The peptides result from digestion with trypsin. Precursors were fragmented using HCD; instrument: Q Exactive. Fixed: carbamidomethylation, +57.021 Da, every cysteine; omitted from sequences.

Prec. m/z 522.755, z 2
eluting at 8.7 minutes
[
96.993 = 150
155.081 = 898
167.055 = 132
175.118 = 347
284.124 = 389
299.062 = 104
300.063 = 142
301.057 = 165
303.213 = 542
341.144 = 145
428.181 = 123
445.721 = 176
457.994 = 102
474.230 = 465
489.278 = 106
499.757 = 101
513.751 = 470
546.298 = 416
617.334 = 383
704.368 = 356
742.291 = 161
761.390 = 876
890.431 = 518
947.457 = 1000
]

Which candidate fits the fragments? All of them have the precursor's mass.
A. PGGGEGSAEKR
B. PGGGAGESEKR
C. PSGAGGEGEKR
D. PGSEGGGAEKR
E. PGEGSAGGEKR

Final answer: E, PGEGSAGGEKR.

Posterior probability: 99%
Annotated peaks: b(2)+ at 155.081; y(1)+ at 175.118; b(3)+ at 284.124; y(2)+ at 303.213; b(4)+ at 341.144; b(5)+ at 428.181; y(9)++ at 445.721; y(10)++ at 474.230; y(4)+ at 489.278; precursor-H2O++ at 513.751; y(5)+ at 546.298; y(6)+ at 617.334; y(7)+ at 704.368; b(9)+ at 742.291; y(8)+ at 761.390; y(9)+ at 890.431; y(10)+ at 947.457